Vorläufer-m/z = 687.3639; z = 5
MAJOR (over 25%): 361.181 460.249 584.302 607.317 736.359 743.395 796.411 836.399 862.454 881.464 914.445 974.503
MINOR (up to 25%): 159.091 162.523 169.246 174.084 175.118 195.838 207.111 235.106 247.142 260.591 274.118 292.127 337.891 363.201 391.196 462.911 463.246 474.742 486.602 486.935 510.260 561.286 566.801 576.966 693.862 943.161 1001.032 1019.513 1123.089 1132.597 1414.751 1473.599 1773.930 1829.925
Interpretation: KGVSPDPQRHLNGVWGLGERPGVFIEFVADR
Assignment confidence: fairly confident
Mods: none
Formula: C155H238N46O43
Calculated mass: 3431.7851 Da
Mass error: -0.6 ppm
Share of listed intensity explained: 52%
Bond coverage: 11 of 30
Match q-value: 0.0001
Protein's organism: Mycolicibacterium smegmatis
Precursor neutral mass: 3431.783 Da
Order taken from the database: K1-D6, P7-G13, G18-I25, A29-D30
Matched peaks: 175.118 y1; 361.181 y3; 460.249 y4; 607.317 y5; 736.359 y6; 796.411 y14 2+; 881.464 y16 2+; 974.503 y17 2+; 584.302 b6; 693.862 b13 2+; 462.911 b13 3+; 743.395 b14 2+; 576.966 b16 3+; 474.742 b9-NH3 2+; 247.142 int. VF; 159.091 Imm-W; 463.246 b13 3+ iso1

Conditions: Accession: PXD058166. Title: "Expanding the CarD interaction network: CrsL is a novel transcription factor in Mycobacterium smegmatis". Origin (species): Mycolicibacterium smegmatis. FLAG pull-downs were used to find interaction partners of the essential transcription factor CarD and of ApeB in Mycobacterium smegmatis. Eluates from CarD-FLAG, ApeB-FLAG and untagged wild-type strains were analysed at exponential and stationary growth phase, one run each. Anti-FLAG M2 resin immunoprecipitation from lysates, elution with 3x FLAG peptide, tryptic digestion; nanoLC on Acclaim PepMap100 50 cm column coupled to Orbitrap Fusion Lumos, label-free. Sample conditions: material: cells; genotype: ApeB-FLAG; treatment: anhydrotetracycline induction; dose: 10 ng/mL anhydrotetracycline; time: stationary phase (24 h); medium: Middlebrook 7H9 with 0.2% glycerol and 0.05% Tween 80; extract: anti-FLAG immunoprecipitation eluate. Digestion was done with trypsin. The spectra come from Orbitrap Fusion Lumos, and fragmentation was by HCD.